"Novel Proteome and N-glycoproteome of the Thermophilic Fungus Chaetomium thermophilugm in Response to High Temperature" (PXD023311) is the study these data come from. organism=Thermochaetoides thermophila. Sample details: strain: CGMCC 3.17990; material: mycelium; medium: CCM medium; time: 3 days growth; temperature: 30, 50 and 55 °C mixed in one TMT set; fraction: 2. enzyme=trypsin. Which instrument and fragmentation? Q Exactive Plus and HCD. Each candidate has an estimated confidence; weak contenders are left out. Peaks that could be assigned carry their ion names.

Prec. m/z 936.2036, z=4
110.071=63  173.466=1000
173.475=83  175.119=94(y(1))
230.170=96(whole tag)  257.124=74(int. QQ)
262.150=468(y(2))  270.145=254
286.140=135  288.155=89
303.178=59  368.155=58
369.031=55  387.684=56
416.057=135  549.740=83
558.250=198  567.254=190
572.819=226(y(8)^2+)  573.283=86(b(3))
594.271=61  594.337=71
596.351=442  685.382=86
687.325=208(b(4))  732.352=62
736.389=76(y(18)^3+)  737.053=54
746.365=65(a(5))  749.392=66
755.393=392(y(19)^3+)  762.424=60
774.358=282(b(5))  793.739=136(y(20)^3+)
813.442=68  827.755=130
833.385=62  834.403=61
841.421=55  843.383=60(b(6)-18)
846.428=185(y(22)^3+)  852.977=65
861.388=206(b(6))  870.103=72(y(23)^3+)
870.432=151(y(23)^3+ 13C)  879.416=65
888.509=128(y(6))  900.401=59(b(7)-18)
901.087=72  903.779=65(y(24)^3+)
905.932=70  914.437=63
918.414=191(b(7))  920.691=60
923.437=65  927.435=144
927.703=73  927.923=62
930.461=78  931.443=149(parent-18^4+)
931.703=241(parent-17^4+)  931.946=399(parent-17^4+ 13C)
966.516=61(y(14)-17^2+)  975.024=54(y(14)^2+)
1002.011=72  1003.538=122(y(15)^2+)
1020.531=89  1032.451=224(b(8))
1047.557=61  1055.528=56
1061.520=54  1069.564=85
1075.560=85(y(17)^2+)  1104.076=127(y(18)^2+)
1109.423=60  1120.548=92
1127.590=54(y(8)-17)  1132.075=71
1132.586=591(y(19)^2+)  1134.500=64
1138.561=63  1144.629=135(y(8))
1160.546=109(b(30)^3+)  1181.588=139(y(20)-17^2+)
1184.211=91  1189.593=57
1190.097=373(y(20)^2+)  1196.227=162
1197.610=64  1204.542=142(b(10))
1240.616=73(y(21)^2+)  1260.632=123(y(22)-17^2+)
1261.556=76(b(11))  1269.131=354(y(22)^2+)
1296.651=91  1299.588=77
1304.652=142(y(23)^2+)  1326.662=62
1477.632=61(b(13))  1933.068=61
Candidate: (tmt)-DNNNSSGNTAGTN(deam)GGGSGSSASK(tmt)DQQPGK(tmt)DSR at M+1
Est. probability: 90%
Elemental formula: C138[13C]12H245N46[15N]3O62
Explained intensity: 54%
Bonds covered: 19 of 31
Protein match: Protein-lysine N-methyltransferase EFM4 (EFM4, G0S6J0)
Location: 911-942
Taxon: Chaetomium thermophilum